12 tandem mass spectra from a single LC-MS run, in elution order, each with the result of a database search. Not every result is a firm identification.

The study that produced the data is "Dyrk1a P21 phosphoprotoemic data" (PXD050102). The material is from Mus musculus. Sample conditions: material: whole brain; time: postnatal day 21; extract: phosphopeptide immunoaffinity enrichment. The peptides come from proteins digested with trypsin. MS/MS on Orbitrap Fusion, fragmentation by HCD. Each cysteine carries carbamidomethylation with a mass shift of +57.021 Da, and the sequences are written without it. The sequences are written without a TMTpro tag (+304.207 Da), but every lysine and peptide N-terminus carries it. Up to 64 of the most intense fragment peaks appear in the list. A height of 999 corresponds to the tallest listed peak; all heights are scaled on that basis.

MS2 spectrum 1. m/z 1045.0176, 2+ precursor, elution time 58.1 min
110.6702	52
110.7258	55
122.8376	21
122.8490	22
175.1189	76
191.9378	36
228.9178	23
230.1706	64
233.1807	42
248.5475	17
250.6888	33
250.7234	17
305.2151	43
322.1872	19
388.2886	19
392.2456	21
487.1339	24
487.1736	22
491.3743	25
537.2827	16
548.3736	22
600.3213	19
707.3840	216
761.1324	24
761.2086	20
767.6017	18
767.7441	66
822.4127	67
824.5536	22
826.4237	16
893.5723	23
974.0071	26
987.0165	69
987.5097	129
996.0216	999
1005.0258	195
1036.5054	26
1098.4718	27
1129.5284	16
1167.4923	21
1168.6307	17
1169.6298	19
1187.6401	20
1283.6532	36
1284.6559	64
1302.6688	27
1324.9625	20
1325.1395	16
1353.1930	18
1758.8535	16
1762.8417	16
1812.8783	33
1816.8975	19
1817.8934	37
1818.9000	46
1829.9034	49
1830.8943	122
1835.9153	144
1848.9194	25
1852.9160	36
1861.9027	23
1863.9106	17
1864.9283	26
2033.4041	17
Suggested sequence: SKS(ph)CDDGLNTFR selected as M+1
Conf.: 90%
Molecular formula: C72[13C]14H141N20[15N]4O31PS | Organism: Mus musculus
Peak identities: {"175.1189": "y1", "305.2151": "whole tag", "322.1872": "y2", "392.2456": "b1", "537.2827": "y4", "707.3840": "y6", "822.4127": "y7", "824.5536": "b2", "893.5723": "b3-98", "1168.6307": "b5-98", "1169.6298": "b5-98 iso1", "1283.6532": "b6-98", "1284.6559": "b6-98 iso1"}

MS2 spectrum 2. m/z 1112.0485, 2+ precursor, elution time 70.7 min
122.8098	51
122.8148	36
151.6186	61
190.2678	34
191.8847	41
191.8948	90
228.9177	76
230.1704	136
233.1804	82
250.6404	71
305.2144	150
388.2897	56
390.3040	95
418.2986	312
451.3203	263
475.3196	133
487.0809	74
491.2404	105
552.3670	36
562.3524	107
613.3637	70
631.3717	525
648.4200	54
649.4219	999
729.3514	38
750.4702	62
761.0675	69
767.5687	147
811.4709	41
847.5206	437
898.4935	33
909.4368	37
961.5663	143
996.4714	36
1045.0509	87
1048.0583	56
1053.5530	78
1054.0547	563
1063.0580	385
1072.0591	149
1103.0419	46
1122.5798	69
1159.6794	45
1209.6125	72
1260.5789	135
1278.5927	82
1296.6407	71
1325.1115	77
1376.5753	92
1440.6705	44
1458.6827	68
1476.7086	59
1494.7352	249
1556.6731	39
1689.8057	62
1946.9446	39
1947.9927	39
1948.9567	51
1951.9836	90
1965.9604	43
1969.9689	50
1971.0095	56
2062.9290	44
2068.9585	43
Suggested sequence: LGSS(ph)PTSSCN(deam)PTPTK
Conf.: 90%
Molecular formula: C78[13C]14H154N19[15N]4O35PS | Organism: Mus musculus
Peak identities: {"305.2144": "whole tag", "390.3040": "a1", "418.2986": "b1", "451.3203": "y1", "475.3196": "b2", "552.3670": "y2", "562.3524": "b3", "631.3717": "b4-98", "649.4219": "y3", "729.3514": "b4", "750.4702": "y4", "847.5206": "y5", "909.4368": "b6-18", "996.4714": "b7-18", "1063.0580": "prec-98^2", "1103.0419": "prec-18^2", "1122.5798": "y7", "1209.6125": "y8", "1278.5927": "b10-98", "1296.6407": "y9", "1376.5753": "b10", "1476.7086": "b12-98", "1494.7352": "y11", "1556.6731": "b12-18"}

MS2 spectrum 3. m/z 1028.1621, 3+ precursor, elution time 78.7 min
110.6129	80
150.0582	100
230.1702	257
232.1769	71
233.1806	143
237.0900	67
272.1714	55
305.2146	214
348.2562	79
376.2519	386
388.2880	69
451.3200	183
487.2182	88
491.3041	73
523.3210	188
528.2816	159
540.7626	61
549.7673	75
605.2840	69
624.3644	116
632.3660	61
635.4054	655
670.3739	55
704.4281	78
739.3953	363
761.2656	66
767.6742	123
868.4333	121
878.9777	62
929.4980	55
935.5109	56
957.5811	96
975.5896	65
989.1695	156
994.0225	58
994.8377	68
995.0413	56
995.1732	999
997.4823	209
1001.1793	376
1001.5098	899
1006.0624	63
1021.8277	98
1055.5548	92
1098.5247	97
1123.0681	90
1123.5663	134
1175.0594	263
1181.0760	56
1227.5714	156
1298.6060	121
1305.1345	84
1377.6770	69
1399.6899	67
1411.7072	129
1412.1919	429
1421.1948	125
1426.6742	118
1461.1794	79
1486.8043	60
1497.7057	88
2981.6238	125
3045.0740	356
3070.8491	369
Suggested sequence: AFTDEETEAQAGQASWPRS(ph)PSK selected as M+1
Conf.: 99%
Molecular formula: C118[13C]14H204N31[15N]4O47P | Organism: Mus musculus
Peak identities: {"305.2146": "whole tag", "348.2562": "a1", "376.2519": "b1", "451.3200": "y1", "523.3210": "b2", "528.2816": "y6^2", "624.3644": "b3", "635.4054": "y3", "704.4281": "y4-98", "739.3953": "b4", "868.4333": "b5", "878.9777": "y14-98^2", "957.5811": "y6-98", "994.0225": "y16-98^2", "995.1732": "prec-98^3", "997.4823": "b6", "1021.8277": "prec-18^3", "1055.5548": "y6", "1098.5247": "b7", "1123.0681": "y18-98^2", "1123.5663": "y18-98^2 iso1", "1175.0594": "b19-98^2", "1227.5714": "b8", "1298.6060": "b9", "1426.6742": "b10", "1486.8043": "y11-98", "1497.7057": "b11"}

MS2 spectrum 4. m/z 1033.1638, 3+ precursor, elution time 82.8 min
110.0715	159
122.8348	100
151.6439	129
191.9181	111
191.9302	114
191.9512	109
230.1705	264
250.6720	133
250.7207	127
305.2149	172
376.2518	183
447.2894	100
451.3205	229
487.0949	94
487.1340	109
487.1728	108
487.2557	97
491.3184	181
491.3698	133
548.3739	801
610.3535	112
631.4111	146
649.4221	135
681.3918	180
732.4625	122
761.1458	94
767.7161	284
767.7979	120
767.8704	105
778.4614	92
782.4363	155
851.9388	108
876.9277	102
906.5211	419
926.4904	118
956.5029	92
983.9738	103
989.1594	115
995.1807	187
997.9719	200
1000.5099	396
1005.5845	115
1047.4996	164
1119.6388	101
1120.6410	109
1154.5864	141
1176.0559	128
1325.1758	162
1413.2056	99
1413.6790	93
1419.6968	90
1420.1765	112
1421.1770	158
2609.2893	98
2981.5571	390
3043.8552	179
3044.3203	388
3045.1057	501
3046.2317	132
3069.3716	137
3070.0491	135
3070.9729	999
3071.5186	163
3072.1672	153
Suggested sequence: AAYATSGPMYLS(ph)DHENVGAETPK
Conf.: 95%
Molecular formula: C120[13C]14H208N29[15N]4O46PS | Organism: Mus musculus | Termini: one end was not made by the enzyme
Peak identities: {"110.0715": "immonium H", "305.2149": "whole tag", "376.2518": "b1", "447.2894": "b2", "451.3205": "y1", "548.3739": "y2", "610.3535": "b3", "631.4111": "y3-18", "649.4221": "y3", "681.3918": "b4", "778.4614": "y4", "782.4363": "b5", "906.5211": "y6", "926.4904": "b7", "997.9719": "b16-98^2", "1000.5099": "prec-98^3", "1005.5845": "y7", "1047.4996": "b17-98^2", "1119.6388": "y8", "1120.6410": "y8 iso1", "1154.5864": "b9", "1176.0559": "b20-98^2"}

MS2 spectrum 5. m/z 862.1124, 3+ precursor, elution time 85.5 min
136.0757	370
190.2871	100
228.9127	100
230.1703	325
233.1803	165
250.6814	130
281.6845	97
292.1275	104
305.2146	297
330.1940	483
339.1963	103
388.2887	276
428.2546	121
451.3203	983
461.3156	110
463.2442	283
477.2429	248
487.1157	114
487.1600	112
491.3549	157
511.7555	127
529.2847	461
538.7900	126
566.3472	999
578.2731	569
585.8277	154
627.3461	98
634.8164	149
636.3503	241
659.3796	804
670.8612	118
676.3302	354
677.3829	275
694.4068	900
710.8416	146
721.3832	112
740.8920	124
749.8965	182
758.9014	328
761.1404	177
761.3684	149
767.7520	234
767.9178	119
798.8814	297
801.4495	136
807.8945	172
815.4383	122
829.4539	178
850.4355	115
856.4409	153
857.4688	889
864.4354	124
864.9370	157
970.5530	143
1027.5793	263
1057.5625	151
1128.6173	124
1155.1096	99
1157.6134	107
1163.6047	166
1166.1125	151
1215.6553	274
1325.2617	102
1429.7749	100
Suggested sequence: RES(ph)PVSDLTSTGLYQDK
Conf.: 99%
Molecular formula: C96[13C]14H181N24[15N]4O40P | Organism: Mus musculus | Termini: one end was not made by the enzyme
Peak identities: {"136.0757": "immonium Y", "292.1275": "internal YQ", "305.2146": "whole tag", "330.1940": "b3-98^2", "339.1963": "y3-17^2", "428.2546": "b5-98^2", "451.3203": "y1", "461.3156": "b1", "477.2429": "b5^2", "511.7555": "b6-18^2", "529.2847": "b7-98^2", "566.3472": "y2", "578.2731": "b7^2", "585.8277": "b8-98^2", "634.8164": "b8^2", "636.3503": "b9-98^2", "659.3796": "b3-98", "676.3302": "b9-18^2", "677.3829": "y3-17", "694.4068": "y3", "758.9014": "b12-98^2", "798.8814": "b12-18^2", "807.8945": "b12^2", "815.4383": "b13-98^2", "829.4539": "prec-98^3", "856.4409": "prec-17^3", "857.4688": "y4", "864.4354": "b13^2", "864.9370": "b13^2 iso1", "970.5530": "y5", "1027.5793": "y6", "1057.5625": "b7-98", "1128.6173": "y7", "1215.6553": "y8", "1429.7749": "y10"}

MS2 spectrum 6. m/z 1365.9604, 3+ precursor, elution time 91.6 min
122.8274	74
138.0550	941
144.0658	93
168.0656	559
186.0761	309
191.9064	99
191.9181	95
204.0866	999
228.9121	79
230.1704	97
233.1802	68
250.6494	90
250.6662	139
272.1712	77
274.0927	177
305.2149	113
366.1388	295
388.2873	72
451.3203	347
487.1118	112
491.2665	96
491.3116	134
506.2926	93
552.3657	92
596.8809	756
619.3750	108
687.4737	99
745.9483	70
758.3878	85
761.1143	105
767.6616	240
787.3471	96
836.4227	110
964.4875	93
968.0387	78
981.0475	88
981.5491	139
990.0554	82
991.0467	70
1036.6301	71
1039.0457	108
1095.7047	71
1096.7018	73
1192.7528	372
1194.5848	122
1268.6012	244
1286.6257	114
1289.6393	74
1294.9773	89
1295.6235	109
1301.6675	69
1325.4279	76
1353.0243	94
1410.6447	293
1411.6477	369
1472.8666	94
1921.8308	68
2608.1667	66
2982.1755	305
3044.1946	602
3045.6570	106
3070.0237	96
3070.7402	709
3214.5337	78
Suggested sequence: GGSLGCQTETDPDTQS(ph)PPYMGATS(ph)PPKDK selected as M+1
Conf.: 75%
Lower-ranked matches: GGSLGCQTETDPDT(ph)QSPPYMGATS(ph)PPKDK selected as M+1 (prob. 10%); GGSLGCQTETDPDTQS(ph)PPYMGAT(ph)SPPKDK selected as M+1 (prob. 5%)
Organism: Mus musculus
Peak identities, assuming the first: {"305.2149": "whole tag", "451.3203": "y1", "491.3116": "y3-17^2", "506.2926": "b3", "596.8809": "y5^2", "619.3750": "b4", "745.9483": "y9-98^2", "836.4227": "b6", "964.4875": "b7", "990.0554": "y13-98^2", "1039.0457": "y13^2", "1095.7047": "y4", "1096.7018": "y4 iso1", "1192.7528": "y5", "1194.5848": "b9", "1295.6235": "b10", "1410.6447": "b11", "1411.6477": "b11 iso1", "2982.1755": "b25-18"}

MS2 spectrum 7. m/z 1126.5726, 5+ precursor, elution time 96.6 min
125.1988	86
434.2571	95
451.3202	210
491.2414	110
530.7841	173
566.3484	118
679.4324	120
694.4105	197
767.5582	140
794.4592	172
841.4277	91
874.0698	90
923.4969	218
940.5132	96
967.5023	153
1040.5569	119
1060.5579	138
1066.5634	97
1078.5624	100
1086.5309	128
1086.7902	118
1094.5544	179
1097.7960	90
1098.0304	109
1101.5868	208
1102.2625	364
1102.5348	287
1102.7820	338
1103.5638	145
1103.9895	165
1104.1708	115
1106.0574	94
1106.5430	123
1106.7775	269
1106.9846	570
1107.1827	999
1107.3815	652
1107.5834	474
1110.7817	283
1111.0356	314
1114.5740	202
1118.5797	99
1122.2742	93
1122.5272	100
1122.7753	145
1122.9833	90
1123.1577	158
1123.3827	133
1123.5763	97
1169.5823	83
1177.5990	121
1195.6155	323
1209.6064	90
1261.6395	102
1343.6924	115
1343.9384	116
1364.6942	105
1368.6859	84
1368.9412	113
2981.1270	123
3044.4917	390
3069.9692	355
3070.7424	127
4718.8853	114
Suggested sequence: GALDLETAEKQDEAPEVDKHSGS(ph)PENLGESTLNIHEDLDK selected as M+1
Conf.: 85%
Molecular formula: C213[13C]28H389N54[15N]8O88P | Organism: Mus musculus
Peak identities: {"451.3202": "y1", "530.7841": "y6^2", "566.3484": "y2", "679.4324": "y3", "794.4592": "y4", "923.4969": "y5", "940.5132": "b12^2", "1040.5569": "b14^2", "1060.5579": "y6", "1106.0574": "y17-17^2", "1106.7775": "prec-98^5", "1106.9846": "prec-98^5 iso1", "1107.1827": "prec-98^5 iso2", "1107.3815": "prec-98^5 iso3", "1114.5740": "y17^2", "1122.7753": "prec-18^5", "1122.9833": "prec-18^5 iso1", "1177.5990": "y19-98^2", "1209.6064": "b25^3"}

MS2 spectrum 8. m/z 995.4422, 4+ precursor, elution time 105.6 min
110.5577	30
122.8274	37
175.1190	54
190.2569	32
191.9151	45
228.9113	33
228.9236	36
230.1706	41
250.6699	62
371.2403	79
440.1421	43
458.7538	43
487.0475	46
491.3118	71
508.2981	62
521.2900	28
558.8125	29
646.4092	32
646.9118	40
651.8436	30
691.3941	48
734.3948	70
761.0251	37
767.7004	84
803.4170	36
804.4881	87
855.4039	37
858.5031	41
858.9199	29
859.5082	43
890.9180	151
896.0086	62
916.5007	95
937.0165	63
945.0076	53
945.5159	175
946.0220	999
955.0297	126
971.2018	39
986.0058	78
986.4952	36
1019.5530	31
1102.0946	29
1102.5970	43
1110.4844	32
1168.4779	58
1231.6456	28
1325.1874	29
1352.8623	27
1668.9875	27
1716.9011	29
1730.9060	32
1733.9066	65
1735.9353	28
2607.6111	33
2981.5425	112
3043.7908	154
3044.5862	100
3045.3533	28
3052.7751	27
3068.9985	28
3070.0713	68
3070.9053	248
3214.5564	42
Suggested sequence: TDIGLPHCGYSM(ox)GASS(ph)DADLEADTVLS(ph)PEHPVR selected as M+1
Conf.: 55%
Lower-ranked matches: TDIGLPHCGYSM(ox)GAS(ph)SDADLEADTVLS(ph)PEHPVR selected as M+1 (prob. 35%)
Organism: Mus musculus
Peak identities, assuming the first: {"175.1190": "y1", "371.2403": "y3", "458.7538": "y8-98^2", "508.2981": "y4", "521.2900": "b2", "558.8125": "y10-98^2", "651.8436": "y12-98^2", "691.3941": "b4", "734.3948": "y6", "803.4170": "y7-98", "804.4881": "b5", "855.4039": "b13^2", "890.9180": "b14^2", "916.5007": "y8-98", "1168.4779": "b19^2", "1231.6456": "y11-98"}

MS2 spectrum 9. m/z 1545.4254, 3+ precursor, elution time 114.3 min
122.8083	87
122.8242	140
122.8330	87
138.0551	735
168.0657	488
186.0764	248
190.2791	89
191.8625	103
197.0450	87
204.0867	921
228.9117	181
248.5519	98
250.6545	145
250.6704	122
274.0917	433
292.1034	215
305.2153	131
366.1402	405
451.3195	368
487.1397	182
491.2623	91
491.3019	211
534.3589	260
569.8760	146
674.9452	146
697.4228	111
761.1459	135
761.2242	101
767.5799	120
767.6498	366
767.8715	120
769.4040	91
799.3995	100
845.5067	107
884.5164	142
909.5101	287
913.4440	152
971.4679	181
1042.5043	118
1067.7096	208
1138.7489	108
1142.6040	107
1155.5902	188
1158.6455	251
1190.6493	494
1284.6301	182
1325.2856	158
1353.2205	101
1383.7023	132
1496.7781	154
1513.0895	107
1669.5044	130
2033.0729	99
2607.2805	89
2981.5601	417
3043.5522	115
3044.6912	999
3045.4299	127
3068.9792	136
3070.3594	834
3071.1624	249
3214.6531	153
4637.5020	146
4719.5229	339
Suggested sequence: YETASDAIEVIS(ph)PASS(ph)PAPPQEKPQAYQPDM(ox)VK selected as M+1
Conf.: 55%
Lower-ranked matches: YETASDAIEVIS(ph)PAS(ph)SPAPPQEKPQAYQPDM(ox)VK selected as M+1 (prob. 20%); YETASDAIEVISPAS(ph)S(ph)PAPPQEKPQAYQPDM(ox)VK selected as M+1 (prob. 15%)
Organism: Mus musculus
Peak identities, assuming the first: {"305.2153": "whole tag", "451.3195": "y1", "697.4228": "y3", "769.4040": "b4", "845.5067": "y5-64", "909.5101": "y5", "971.4679": "b6", "1042.5043": "b7", "1155.5902": "b8", "1158.6455": "y15-64^2", "1190.6493": "y15^2", "1284.6301": "b9", "1383.7023": "b10", "1496.7781": "b11"}

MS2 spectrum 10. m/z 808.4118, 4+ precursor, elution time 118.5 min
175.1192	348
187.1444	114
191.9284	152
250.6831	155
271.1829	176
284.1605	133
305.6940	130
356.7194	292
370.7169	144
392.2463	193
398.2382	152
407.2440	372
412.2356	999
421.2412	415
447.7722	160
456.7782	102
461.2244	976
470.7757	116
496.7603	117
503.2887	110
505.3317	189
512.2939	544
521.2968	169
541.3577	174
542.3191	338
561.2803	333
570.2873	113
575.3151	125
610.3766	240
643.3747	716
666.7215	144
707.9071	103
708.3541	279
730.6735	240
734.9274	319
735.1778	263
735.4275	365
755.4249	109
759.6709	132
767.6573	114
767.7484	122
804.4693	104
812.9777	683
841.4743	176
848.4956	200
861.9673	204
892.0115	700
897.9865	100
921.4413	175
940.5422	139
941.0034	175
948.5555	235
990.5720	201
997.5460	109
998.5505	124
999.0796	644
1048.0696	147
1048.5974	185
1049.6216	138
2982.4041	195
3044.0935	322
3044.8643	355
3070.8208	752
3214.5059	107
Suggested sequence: SLS(ph)S(ph)PTVTLSAPLEGAKDS(ph)PIRR
Conf.: 80%
Lower-ranked matches: SLSS(ph)PT(ph)VTLSAPLEGAKDS(ph)PIRR (prob. 15%)
Organism: Mus musculus
Peak identities, assuming the first: {"175.1192": "y1", "271.1829": "y4^2", "305.6940": "y5-98^2", "392.2463": "b1", "505.3317": "b2", "541.3577": "y4", "610.3766": "y5-98", "707.9071": "y10-98^2", "708.3541": "y5", "812.9777": "y12-98^2", "848.4956": "y13-98^2", "861.9673": "y12^2", "892.0115": "y14-98^2", "941.0034": "y14^2", "948.5555": "y15-98^2", "997.5460": "y15^2", "999.0796": "y16-98^2", "1048.0696": "y16^2"}

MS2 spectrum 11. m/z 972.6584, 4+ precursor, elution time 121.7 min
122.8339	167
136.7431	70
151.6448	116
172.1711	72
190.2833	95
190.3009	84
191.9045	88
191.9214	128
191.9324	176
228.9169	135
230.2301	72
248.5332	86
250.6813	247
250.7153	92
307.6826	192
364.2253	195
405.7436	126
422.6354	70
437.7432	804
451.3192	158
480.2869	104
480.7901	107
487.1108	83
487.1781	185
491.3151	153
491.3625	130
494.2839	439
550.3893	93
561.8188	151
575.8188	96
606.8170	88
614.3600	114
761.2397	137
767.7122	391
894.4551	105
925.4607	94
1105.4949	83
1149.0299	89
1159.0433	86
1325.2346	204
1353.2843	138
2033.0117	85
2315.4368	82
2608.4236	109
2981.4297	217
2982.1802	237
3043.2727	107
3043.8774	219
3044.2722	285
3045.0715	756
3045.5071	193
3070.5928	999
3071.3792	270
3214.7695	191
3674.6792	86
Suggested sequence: THALM(ox)LYFS(ph)GEQSDDDISS(ph)PS(ph)DHEDVK
Conf.: 25%
Lower-ranked matches: THALM(ox)LYFSGEQSDDDIS(ph)S(ph)PS(ph)DHEDVK (prob. 15%); THALM(ox)LYFSGEQS(ph)DDDISS(ph)PS(ph)DHEDVK (prob. 15%); THALM(ox)LYFS(ph)GEQSDDDIS(ph)SPS(ph)DHEDVK (prob. 10%)
Peak identities, assuming the first: {"307.6826": "b3^2", "364.2253": "b4^2", "437.7432": "b5^2", "451.3192": "y1", "494.2839": "b6^2", "550.3893": "y2", "575.8188": "b7^2", "606.8170": "y8-98^2", "614.3600": "b3"}

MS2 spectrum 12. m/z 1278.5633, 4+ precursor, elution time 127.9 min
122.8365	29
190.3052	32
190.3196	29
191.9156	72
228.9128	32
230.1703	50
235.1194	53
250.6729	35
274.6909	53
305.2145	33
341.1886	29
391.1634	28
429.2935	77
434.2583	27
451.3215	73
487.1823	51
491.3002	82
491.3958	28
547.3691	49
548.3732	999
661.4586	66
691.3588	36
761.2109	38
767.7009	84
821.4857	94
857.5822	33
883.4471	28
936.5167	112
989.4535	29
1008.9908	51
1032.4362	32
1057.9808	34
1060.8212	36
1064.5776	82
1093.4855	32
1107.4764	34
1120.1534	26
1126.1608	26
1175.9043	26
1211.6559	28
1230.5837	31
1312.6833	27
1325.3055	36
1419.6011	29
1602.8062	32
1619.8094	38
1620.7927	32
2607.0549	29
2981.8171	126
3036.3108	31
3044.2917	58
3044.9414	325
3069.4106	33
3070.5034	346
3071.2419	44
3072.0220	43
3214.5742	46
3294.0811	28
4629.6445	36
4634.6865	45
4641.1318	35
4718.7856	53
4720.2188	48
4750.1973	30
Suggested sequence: EQEASKES(ph)ES(ph)SDHPPM(ox)VS(ph)EEDISVGYSTFQDCLPK
Conf.: 10%
Lower-ranked matches: EQEAS(ph)KES(ph)ESSDHPPM(ox)VS(ph)EEDISVGYSTFQDCLPK (prob. 10%); EQEASKES(ph)ESS(ph)DHPPM(ox)VS(ph)EEDISVGYSTFQDCLPK (prob. 10%); EQEAS(ph)KESES(ph)SDHPPM(ox)VS(ph)EEDISVGYSTFQDCLPK (prob. 5%)
Peak identities, assuming the first: {"235.1194": "internal HP", "274.6909": "y2^2", "305.2145": "whole tag", "391.1634": "internal FQD", "434.2583": "b1", "451.3215": "y1", "548.3732": "y2", "661.4586": "y3", "691.3588": "b3", "821.4857": "y4", "936.5167": "y5", "989.4535": "b12-98^2", "1008.9908": "y15-17^2", "1057.9808": "b13-98^2", "1064.5776": "y6", "1211.6559": "y7", "1312.6833": "y8", "1619.8094": "y11"}